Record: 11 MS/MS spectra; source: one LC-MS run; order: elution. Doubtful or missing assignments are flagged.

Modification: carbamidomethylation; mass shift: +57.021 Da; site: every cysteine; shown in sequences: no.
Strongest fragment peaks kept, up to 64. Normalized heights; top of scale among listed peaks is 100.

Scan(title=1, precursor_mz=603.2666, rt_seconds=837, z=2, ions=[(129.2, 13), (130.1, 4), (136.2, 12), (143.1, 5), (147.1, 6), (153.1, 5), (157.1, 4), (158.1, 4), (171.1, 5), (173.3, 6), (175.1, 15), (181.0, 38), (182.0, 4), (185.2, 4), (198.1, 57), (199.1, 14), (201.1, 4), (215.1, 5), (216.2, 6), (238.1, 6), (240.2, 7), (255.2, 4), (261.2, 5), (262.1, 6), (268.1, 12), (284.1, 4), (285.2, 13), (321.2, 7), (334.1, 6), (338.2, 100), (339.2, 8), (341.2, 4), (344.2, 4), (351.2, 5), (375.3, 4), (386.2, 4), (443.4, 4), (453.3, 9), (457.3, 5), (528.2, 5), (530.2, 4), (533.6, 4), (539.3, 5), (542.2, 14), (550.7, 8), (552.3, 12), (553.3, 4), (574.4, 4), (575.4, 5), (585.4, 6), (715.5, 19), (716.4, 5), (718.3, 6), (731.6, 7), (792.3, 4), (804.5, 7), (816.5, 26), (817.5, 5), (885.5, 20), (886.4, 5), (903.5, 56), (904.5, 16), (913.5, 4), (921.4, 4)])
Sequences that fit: not identified

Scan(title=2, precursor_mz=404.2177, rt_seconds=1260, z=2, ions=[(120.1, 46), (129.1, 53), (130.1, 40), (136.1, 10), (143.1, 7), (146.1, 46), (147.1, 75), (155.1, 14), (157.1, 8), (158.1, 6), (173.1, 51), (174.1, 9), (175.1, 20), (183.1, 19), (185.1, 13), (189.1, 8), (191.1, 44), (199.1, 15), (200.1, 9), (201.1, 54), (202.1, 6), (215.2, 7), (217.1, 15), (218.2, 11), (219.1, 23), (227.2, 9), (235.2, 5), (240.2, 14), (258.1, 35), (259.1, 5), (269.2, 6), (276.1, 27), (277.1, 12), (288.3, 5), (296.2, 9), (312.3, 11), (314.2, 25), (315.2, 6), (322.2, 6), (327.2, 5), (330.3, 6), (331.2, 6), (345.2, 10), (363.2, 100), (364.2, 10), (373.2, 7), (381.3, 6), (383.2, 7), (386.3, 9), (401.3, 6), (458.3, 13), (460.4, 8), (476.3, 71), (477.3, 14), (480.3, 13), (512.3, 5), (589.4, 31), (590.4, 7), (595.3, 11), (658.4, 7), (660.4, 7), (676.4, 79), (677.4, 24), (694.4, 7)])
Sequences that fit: {"MSILSEK": "98%"}
Annotated peaks: y3 at 363.2, y6 at 676.4, y1 at 147.1, y4 at 476.3, b2-H2O at 201.1, y1-H2O at 129.1, a2 at 191.1, y5 at 589.4, y2 at 276.1, b3-H2O at 314.2, y6 13C at 677.4, b2 at 219.1, y4 13C at 477.3, y4-H2O at 458.3, y3-H2O at 345.2, y3 13C at 364.2, y6-H2O at 658.4, y5 13C at 590.4

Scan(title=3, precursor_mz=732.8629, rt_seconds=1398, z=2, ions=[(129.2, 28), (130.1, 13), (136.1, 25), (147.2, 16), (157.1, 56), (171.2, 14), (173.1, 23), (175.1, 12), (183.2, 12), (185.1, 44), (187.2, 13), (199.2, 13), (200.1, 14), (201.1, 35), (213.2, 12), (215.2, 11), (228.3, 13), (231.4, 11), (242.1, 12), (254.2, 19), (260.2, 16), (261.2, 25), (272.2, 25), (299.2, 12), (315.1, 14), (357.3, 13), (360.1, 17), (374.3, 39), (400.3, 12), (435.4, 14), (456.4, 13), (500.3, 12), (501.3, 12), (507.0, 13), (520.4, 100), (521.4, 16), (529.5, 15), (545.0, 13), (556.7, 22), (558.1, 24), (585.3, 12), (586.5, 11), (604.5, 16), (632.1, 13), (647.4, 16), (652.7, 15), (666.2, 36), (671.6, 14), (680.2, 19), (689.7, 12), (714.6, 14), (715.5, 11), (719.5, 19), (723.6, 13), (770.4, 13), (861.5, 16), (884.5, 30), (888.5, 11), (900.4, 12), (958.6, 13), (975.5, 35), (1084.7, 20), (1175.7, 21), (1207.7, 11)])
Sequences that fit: no confident match

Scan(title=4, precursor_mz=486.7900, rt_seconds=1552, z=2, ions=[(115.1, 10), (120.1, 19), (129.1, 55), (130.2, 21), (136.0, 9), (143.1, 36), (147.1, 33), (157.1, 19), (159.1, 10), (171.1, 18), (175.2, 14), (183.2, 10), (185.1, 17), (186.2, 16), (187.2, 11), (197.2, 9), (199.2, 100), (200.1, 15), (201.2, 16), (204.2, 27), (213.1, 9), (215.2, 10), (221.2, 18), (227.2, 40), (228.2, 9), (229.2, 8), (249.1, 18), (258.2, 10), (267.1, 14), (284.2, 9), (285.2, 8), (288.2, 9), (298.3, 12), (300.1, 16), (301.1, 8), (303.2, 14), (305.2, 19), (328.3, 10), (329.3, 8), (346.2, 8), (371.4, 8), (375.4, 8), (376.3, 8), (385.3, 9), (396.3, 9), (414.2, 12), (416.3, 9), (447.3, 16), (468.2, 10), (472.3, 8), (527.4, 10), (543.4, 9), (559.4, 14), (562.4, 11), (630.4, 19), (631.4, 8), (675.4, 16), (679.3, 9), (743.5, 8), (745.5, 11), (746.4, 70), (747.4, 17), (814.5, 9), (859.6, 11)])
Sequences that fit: not identified

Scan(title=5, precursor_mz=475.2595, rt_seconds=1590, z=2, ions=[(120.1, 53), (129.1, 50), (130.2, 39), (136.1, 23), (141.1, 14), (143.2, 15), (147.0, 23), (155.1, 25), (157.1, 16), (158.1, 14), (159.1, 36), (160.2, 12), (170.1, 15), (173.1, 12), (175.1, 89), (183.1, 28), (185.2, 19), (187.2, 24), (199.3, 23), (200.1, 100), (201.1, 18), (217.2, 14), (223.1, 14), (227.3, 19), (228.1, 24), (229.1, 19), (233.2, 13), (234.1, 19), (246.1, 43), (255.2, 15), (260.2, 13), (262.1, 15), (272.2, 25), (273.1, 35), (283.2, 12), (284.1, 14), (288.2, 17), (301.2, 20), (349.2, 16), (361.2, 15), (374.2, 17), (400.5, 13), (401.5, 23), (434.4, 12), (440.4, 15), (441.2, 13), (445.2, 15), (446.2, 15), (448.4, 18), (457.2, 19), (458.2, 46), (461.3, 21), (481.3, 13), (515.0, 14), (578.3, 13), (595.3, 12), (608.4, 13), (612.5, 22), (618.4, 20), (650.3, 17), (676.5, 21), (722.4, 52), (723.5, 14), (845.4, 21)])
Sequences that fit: {"NINFSNLK": "95%"}
Annotated peaks: a2 at 200.1, Imm-F at 120.1, y6 at 722.4, y1-H2O at 129.1, b2 at 228.1, y1 at 147.0, y4 at 461.3, y3 at 374.2, y6 13C at 723.5, y5 at 608.4, y2 at 260.2

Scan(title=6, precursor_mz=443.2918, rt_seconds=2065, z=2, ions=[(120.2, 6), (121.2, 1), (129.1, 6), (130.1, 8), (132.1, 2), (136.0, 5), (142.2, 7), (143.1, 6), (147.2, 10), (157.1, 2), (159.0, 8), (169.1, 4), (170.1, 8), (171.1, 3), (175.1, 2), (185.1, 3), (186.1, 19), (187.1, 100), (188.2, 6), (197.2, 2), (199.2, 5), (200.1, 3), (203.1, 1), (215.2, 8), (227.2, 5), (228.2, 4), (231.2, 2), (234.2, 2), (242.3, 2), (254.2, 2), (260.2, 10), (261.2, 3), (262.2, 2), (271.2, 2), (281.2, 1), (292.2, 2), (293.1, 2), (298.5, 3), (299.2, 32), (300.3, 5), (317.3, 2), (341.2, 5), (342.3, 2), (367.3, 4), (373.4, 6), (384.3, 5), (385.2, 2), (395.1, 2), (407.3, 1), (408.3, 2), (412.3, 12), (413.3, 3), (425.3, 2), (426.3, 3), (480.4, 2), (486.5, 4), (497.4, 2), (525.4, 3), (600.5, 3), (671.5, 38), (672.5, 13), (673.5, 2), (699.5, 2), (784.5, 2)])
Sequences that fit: not identified

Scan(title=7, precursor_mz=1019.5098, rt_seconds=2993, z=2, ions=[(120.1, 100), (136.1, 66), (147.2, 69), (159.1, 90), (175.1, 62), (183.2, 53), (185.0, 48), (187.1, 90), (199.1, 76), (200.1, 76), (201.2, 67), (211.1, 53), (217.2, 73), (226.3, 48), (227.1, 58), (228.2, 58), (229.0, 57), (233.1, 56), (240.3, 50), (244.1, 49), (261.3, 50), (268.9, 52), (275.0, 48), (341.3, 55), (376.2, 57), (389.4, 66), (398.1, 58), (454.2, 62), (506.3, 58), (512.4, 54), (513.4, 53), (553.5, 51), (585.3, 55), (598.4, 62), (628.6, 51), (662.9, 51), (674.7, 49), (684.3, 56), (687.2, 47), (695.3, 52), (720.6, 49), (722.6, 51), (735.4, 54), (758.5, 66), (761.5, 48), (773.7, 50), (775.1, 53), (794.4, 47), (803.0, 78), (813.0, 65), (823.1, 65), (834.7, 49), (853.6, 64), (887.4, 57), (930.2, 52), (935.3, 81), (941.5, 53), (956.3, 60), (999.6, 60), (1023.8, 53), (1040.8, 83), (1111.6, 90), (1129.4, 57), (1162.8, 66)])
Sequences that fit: unidentified

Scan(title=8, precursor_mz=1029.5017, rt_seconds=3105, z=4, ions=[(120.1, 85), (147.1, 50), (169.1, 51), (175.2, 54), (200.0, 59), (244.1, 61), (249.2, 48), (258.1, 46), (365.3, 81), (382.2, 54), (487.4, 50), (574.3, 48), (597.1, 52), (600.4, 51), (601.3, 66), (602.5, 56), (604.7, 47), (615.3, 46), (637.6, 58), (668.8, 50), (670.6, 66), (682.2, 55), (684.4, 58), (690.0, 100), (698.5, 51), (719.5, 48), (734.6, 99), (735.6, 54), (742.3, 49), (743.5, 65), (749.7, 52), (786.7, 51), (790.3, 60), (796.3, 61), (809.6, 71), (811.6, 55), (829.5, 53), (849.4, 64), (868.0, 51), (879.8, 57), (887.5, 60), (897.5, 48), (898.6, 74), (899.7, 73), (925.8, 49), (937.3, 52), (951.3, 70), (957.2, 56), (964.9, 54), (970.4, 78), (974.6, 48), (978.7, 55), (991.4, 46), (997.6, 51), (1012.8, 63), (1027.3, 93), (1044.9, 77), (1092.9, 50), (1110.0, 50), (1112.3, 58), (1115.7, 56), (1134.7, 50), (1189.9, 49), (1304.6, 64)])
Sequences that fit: not identified

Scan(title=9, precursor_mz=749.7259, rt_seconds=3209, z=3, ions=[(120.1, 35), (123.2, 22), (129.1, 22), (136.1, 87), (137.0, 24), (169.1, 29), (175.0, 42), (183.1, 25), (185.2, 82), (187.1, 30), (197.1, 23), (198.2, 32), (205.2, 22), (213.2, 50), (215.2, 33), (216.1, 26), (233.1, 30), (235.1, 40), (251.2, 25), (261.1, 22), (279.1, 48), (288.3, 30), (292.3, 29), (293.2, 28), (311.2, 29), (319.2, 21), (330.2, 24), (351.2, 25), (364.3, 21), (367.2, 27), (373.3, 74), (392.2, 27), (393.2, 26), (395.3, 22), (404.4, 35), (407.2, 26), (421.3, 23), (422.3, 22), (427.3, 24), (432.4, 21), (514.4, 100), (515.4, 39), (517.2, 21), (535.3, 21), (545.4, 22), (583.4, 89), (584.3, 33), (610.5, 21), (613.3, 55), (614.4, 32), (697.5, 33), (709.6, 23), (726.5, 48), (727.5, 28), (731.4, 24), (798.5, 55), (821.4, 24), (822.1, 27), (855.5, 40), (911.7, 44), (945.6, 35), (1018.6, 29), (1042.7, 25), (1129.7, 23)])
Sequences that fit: {"IVITATQMMESMITNPLPTR": "99%"}
Annotated peaks: y5 at 583.4, a2 at 185.2, y3 at 373.3, y7 at 798.5, b2 at 213.2, y8 at 911.7, y1 at 175.0, y5 13C at 584.3, y6 at 697.5, y3++ at 187.1, y5++ at 292.3, y9 at 1042.7, b4 at 427.3, y10 at 1129.7

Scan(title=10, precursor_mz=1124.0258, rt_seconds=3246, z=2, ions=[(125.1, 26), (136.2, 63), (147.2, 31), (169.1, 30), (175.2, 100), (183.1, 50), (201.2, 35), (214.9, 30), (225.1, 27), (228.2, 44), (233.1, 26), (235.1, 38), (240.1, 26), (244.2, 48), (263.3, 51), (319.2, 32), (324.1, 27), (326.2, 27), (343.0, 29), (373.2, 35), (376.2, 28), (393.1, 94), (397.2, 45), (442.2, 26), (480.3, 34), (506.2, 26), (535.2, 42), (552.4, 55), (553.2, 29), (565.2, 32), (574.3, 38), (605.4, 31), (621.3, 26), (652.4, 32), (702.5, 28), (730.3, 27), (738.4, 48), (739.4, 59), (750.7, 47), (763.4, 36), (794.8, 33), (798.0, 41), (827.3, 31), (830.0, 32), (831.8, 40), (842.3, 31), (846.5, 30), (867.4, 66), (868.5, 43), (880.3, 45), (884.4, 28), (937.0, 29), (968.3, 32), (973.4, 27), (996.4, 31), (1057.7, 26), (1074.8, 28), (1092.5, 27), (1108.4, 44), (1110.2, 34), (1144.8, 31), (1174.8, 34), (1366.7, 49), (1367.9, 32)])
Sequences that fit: {"VYLNDYIEEQIESVDFDR": "99%"}
Annotated peaks: y1 at 175.2, y7 at 867.4, Imm-Y at 136.2, y4 at 552.4, b2 at 263.3, y11 at 1366.7, y6 at 738.4, y9 at 1108.4, y7 13C at 868.5, a2 at 235.1, y11 13C at 1367.9, b5 at 605.4, y17++ at 1074.8

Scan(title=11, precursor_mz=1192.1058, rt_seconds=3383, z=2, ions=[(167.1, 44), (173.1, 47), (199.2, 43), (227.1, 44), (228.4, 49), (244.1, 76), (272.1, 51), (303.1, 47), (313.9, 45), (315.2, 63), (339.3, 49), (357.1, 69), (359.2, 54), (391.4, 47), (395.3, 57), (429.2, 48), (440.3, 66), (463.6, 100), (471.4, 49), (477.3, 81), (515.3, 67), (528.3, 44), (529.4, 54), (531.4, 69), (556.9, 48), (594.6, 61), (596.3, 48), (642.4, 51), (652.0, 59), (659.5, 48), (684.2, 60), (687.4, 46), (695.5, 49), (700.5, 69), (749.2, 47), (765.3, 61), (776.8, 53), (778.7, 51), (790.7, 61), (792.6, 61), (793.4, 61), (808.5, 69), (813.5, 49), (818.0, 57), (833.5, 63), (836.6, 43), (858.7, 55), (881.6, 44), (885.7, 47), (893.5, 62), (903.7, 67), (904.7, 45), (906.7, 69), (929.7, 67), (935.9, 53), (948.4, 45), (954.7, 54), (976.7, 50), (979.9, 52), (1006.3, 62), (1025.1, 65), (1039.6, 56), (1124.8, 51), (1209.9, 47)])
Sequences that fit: no confident match

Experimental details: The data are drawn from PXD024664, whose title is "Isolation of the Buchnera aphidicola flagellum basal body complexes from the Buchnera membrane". organism=Buchnera aphidicola str. APS (Acyrthosiphon pisum). The sample: strain: APS (symbiont of Acyrthosiphon pisum); material: Buchnera cells isolated from pea aphids; host: Acyrthosiphon pisum line LSR1, 4th instar. The digesting enzyme was trypsin. Measured on Orbitrap Fusion. Fragments were measured at unit resolution, so match them within 0.5 m/z.